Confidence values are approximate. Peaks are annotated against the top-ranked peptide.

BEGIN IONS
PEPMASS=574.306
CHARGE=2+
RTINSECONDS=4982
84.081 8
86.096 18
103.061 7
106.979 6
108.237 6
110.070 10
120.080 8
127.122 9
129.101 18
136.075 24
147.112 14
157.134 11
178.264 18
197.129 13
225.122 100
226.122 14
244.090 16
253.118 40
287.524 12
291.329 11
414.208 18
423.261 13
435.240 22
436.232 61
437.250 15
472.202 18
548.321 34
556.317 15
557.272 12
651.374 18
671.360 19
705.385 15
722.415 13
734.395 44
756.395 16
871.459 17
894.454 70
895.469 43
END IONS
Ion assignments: 436.232 -> y6++; 734.395 -> y5; 548.321 -> y4; 136.075 -> imm. Y; 435.240 -> y3; 86.096 -> imm. L/I; 414.208 -> b3; 871.459 -> y6; 110.070 -> imm. H
Peptide: YLHWIPYR (confidence 95%)
Calculated monoisotopic mass: 1146.5974 Da
Bonds covered: 4 of 7

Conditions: The sample: organism: Saccharomyces cerevisiae. The digest was prepared with trypsin. Frag. method: HCD.